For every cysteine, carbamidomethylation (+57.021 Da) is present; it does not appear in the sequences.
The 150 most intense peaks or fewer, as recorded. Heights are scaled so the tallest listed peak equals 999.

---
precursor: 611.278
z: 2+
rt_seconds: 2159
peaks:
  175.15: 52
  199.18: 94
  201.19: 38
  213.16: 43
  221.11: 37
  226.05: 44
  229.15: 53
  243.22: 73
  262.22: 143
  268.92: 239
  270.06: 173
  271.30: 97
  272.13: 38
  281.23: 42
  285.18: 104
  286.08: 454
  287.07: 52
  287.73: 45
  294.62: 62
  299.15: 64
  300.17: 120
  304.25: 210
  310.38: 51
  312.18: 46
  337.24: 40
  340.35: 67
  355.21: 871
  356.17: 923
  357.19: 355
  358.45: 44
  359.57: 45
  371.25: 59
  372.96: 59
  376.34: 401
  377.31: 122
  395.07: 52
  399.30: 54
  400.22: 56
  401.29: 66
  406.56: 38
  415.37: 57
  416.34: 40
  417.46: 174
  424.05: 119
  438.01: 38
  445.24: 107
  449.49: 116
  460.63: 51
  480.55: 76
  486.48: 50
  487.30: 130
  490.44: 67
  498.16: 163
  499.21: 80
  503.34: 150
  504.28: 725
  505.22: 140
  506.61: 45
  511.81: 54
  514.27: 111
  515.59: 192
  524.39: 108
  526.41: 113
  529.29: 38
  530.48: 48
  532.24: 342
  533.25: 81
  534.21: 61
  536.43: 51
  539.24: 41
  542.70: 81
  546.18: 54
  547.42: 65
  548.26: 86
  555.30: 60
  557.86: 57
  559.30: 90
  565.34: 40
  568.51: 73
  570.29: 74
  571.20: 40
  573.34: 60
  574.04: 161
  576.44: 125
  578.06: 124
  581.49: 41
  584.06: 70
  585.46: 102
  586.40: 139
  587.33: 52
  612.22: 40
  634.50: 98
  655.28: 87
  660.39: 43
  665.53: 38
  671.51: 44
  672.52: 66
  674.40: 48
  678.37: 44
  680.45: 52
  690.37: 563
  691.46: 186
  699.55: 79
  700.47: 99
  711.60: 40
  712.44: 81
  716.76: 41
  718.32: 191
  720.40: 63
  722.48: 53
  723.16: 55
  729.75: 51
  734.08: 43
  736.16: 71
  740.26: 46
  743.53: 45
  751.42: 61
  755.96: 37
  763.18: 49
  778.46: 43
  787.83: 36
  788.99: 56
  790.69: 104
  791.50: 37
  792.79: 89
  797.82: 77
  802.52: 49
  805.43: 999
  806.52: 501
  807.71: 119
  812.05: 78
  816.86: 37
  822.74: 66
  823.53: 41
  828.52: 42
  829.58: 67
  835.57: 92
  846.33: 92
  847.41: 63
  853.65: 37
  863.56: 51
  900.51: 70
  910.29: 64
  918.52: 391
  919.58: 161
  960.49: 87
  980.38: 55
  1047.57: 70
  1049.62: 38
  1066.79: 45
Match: SSELDWQNSR [99%]
Chemical formula: C50H76N16O20; Bonds covered: 7 of 9; Organism: Sus scrofa
What each peak is: 262.22 (y2); 286.08 (b3-H2O); 304.25 (b3); 376.34 (y3); 377.31 (y3 M+1); 399.30 (b4-H2O); 487.30 (y4-NH3); 504.28 (y4); 505.22 (y4 M+1); 514.27 (b5-H2O); 524.39 (y8 2+); 532.24 (b5); 533.25 (b5 M+1); 690.37 (y5); 691.46 (y5 M+1); 718.32 (b6); 805.43 (y6); 806.52 (y6 M+1); 846.33 (b7); 847.41 (b7 M+1); 900.51 (y7-H2O); 918.52 (y7); 919.58 (y7 M+1); 960.49 (b8)

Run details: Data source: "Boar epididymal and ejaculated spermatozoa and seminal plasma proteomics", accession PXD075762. Material from Sus scrofa domesticus was analysed. The study characterises the proteomes of boar epididymal spermatozoa, ejaculated spermatozoa and seminal plasma to identify seminal plasma proteins bound to ejaculated sperm. Pooled samples from several boars were separated by SDS-PAGE into 20 gel bands each, and each band was analysed by nanoLC-MS/MS, in technical triplicate for the sperm samples. Proteins were proteolysed with trypsin. Instrument and fragmentation method: LTQ Orbitrap Velos, CID. Fragment tolerance: 0.5 m/z.